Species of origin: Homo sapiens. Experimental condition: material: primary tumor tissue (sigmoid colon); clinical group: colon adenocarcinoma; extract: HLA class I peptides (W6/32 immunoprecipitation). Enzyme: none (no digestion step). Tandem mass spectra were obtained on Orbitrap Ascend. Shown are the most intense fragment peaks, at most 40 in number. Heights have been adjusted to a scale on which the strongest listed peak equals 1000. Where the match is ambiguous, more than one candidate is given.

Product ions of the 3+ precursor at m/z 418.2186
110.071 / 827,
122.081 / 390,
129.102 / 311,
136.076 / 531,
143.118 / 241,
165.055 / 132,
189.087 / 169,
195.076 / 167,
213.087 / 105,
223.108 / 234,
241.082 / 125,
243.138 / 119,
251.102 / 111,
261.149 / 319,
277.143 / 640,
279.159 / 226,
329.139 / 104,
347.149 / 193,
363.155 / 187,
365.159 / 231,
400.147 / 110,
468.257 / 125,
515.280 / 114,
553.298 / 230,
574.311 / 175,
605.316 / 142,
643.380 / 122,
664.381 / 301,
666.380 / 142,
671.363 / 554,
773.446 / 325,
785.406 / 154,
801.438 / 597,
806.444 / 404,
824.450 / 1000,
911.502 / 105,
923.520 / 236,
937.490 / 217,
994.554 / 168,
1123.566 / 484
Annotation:
mz,ion
553.298,y4
666.380,y5
824.450,y7
923.520,y8
994.554,y9
806.444,y7-H2O
241.082,b2-H2O
136.076,imm Y
Putative IDs: {"EEAVGTIKDKY": "near certain, 99%"}
Explained intensity: 26%
Bond coverage: 5 of 10
From protein: Serine/threonine-protein kinase MRCK beta (CDC42BPB, Q9Y5S2)
Protein positions: 752-762
Species: Homo sapiens
Observed mass: 1251.634 Da
Residues the ladder does not order: G5-T6, K8-Y11